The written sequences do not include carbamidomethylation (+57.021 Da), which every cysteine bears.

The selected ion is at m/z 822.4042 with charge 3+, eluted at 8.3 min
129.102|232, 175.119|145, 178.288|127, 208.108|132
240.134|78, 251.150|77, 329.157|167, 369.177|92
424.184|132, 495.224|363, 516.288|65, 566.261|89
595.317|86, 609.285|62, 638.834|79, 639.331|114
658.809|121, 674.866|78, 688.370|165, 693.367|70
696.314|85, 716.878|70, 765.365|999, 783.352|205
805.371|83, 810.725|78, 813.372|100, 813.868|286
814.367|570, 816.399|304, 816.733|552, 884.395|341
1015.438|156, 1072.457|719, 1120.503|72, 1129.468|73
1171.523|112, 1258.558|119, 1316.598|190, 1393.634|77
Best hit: QPTNAAKKPAAESVGMTSSNSSSSK - 0.90
Molecular formula: C99H169N31O40S | Calculated monoisotopic mass: 2464.1864 Da | Error: +1.8 ppm | Explained intensity: 61% | Cleavages seen: 9 of 24 | Protein match: Serine/threonine-protein kinase 33 (Stk33, Q924X7) | Protein positions: 428-452 | Taxon: Mus musculus | Neutral mass: 2464.191 Da | Order not shown by the fragments: Q1-K8, P9-E12, N20-K25
Fragment annotation:
y6+	609.285
y7+ +S	696.314
y8+ +S	783.352
y9+ +T	884.395
y10+ +M	1015.438
y11+ +G	1072.457
y12+ +V	1171.523
y13+ +S	1258.558
y17++	813.868
y1-H2O+	129.102
b2-H2O+	208.108
b4-NH3+	424.184
b5-NH3+	495.224
b6-NH3+	566.261
b7-H2O+	693.367
b12-H2O++	595.317
b13-H2O++	638.834
b13-NH3++	639.331
b14-H2O++	688.370
b15-H2O++	716.878
precursor-H2O+++	816.399
precursor-NH3+++	816.733
internal-PAA	240.134
internal-PAAE	369.177

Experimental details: The sample under study is from Mus musculus. Experimental condition: material: chromatoid body from testis; genotype: Smg6 germ-cell conditional knockout (Ngn3-Cre); extract: DDX4 immunoprecipitation (chromatoid body isolation). Digestion of the proteins employed trypsin. Measured on LTQ Orbitrap Elite (HCD).